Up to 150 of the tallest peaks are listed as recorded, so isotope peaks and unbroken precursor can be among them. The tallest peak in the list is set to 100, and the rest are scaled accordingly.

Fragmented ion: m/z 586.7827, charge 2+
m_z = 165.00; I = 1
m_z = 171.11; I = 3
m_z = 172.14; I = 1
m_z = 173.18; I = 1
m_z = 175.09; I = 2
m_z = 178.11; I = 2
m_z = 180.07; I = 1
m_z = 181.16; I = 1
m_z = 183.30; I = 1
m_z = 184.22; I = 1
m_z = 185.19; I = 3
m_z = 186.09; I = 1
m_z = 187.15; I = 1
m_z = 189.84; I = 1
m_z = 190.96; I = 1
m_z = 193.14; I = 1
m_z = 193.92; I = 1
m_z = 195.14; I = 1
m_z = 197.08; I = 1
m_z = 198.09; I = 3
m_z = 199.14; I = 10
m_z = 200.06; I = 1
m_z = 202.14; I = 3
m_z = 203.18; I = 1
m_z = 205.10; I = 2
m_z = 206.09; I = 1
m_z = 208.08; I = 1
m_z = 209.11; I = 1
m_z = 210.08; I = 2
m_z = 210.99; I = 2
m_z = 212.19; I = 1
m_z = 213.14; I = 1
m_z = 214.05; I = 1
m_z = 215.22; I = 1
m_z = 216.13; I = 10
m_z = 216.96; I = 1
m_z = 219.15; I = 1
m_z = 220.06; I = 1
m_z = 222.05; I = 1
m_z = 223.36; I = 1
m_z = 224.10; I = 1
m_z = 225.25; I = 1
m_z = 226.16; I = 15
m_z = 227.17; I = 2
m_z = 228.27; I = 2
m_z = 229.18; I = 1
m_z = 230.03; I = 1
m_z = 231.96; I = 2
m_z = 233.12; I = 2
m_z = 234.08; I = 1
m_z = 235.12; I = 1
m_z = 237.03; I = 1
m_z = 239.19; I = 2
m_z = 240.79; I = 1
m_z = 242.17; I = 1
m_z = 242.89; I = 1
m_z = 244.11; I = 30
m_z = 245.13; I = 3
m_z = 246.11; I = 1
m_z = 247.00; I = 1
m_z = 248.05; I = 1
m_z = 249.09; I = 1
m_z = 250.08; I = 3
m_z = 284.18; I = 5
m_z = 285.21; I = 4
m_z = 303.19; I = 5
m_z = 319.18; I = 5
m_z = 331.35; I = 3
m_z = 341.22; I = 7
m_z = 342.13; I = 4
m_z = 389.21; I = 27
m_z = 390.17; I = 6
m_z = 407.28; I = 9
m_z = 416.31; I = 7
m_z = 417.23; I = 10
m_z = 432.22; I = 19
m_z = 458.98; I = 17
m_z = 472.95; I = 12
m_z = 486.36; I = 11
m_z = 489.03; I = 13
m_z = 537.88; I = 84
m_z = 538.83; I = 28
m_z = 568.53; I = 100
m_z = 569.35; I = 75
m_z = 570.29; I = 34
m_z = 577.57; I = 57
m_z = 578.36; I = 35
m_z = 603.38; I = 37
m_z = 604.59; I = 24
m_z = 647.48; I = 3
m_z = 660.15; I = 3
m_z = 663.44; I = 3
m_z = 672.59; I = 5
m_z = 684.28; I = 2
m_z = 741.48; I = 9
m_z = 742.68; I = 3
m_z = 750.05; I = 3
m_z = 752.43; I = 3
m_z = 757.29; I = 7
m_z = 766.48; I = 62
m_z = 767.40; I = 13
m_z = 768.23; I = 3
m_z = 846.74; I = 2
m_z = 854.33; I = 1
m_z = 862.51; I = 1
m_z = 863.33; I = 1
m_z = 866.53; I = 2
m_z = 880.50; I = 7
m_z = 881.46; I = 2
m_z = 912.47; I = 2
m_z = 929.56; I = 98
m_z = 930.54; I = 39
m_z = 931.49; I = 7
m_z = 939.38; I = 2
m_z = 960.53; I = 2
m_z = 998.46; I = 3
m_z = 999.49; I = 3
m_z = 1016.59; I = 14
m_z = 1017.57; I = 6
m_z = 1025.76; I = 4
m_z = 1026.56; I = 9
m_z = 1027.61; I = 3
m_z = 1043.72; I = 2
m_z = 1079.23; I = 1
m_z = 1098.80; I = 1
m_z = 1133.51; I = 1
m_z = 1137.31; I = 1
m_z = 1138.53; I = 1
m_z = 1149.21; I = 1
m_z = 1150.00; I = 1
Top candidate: [Carbamidomethyl]-VSYYGNPTSK
Assignment confidence: 0.70
Observed mass: 1171.551 Da
Explained peaks: 432.22: y4+, 603.38: y6+, 766.48: y7+, 929.56: y8+, 1016.59: y9+, 244.11: b2+, 407.28: b3+, 741.48: b6+, 1026.56: b9+, 226.16: b2-H2O+, 389.21: b3-H2O+, 216.13: a2+ or y2-H2O+, 577.57: parent-H2O++, 390.17: b3-H2O+ 13C, 742.68: b6+ 13C, 767.40: y7+ 13C, 930.54: y8+ 13C, 1017.57: y9+ 13C, 1027.61: b9+ 13C

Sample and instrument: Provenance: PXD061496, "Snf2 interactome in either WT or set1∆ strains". Source species: Saccharomyces cerevisiae. Sample conditions: material: Snf2-GFP affinity purification; extract: GFP nanobody pull-down, in-gel trypsin digest. The proteins had been digested by trypsin. Instrument = Orbitrap Fusion. MS2 resolution: low (0.5 m/z tolerance).